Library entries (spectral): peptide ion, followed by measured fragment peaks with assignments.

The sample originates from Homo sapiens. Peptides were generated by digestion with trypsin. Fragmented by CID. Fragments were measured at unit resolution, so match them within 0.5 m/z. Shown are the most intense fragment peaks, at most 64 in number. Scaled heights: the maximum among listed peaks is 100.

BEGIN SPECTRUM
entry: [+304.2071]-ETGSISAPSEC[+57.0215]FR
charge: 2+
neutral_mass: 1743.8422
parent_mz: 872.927
Product m/z, I(rel), Ion
406.2, 9, a1
434.3, 43, b1
482.2, 26, y3
535.3, 17, b2
572.3, 9, 
592.3, 11, b3
651.4, 7, a4
661.3, 12, b4-18
679.3, 35, b4
714.5, 7, 
735.4, 7, 
758.4, 8, 
764.4, 14, a5
774.4, 22, b5-18
778.3, 22, y6-17
792.5, 40, b5
795.4, 92, y6
796.4, 17, y6 iso1
827.4, 22, 
829.5, 7, 
832.9, 50, 
833.4, 18, 
840.8, 8, 
841.3, 11, 
849.4, 11, y7-17
850.9, 12, 
851.5, 11, a6
851.9, 9, 
854.9, 8, 
855.5, 23, 
856.4, 9, 
857.8, 8, 
861.4, 18, b6-18
863.9, 49, p-18^2
864.4, 24, 
866.4, 19, y7
879.5, 15, b6
932.5, 47, b7-18
933.4, 13, b7-18 iso1
950.5, 54, b7
951.5, 11, b7 iso1
953.5, 69, y8
954.4, 15, y8 iso1
983.4, 7, 
1066.5, 23, y9
1153.5, 17, y10
1210.6, 40, y11
1211.6, 13, y11 iso1
1263.6, 20, b10
1311.6, 84, y12
1312.6, 32, y12 iso1
1515.6, 17, 
1570.7, 14, b12
1571.7, 10, b12 iso1
1572.7, 10, 
1583.7, 27, 
1584.7, 61, 
1585.7, 41, 
1586.7, 30, 
1587.7, 50, 
1588.7, 67, 
1589.7, 100, 
1590.7, 85, 
1591.7, 25, 
END SPECTRUM
Assignment confidence: 0.99